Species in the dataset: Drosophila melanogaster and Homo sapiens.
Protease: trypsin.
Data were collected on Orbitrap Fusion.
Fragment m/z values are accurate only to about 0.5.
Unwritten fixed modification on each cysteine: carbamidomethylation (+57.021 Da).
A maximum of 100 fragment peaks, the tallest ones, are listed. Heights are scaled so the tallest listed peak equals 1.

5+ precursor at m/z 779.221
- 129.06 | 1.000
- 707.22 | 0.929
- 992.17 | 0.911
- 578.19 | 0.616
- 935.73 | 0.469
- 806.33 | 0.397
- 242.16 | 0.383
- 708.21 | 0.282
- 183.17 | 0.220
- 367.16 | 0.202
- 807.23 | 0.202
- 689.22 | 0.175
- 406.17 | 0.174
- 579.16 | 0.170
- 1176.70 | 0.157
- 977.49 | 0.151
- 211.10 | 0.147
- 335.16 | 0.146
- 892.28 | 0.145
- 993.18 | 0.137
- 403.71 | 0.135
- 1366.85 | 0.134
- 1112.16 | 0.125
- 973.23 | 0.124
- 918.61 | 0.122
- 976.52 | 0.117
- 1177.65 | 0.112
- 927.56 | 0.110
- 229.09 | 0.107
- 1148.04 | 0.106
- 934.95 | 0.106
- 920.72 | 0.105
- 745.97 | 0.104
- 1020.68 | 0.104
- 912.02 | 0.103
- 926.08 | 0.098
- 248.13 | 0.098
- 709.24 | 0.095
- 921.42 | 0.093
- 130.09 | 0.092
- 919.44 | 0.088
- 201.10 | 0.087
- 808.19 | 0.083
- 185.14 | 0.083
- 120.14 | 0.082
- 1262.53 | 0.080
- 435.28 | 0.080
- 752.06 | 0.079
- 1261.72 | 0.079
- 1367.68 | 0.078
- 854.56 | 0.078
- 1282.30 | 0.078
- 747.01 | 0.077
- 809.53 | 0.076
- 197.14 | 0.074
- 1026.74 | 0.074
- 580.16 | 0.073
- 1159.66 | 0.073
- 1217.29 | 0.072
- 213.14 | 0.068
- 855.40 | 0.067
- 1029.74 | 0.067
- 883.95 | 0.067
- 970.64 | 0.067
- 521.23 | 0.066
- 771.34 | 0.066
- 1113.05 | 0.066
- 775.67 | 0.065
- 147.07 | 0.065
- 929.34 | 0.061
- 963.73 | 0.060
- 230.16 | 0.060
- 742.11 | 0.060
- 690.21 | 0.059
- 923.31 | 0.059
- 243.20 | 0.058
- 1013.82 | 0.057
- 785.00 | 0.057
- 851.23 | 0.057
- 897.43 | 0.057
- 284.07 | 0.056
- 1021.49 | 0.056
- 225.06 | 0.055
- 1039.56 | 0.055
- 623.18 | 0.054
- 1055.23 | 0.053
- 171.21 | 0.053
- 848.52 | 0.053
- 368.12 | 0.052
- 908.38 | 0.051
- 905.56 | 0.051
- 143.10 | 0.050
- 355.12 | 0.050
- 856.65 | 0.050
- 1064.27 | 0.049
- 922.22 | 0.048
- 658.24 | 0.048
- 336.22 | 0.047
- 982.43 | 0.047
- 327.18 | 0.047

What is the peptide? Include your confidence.
LKPLPLETVRPFVFESVVLADHADELGLVEGDASTK (firm, 99%)

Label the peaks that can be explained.
imm(F)	120.14
y_1-H2O	129.06
y_1	147.07
b_2-NH3	225.06
b_2	242.16
y_2	248.13
y_3	335.16
y_8++	403.71
y_4	406.17
b_4-NH3	435.28
y_5	521.23
y_6	578.19
y_6 iso1	579.16
y_7-H2O	689.22
y_7	707.22
y_7 iso1	708.21
b_13++	745.97
y_15++	771.34
y_8	806.33
y_8 iso1	807.23
b_15++	883.95
b_24+++	892.28
y_18-H2O++	912.02
y_9	919.44
y_18++	920.72
b_16++	927.56
y_19++	970.64
y_10	976.52
b_17++	977.49
b_27+++	992.17
b_18++	1026.74

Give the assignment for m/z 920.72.
m/z 920.72 corresponds to y_18++, i.e. the last 18 residues (LADHADELGLVEGDASTK), charge 2+.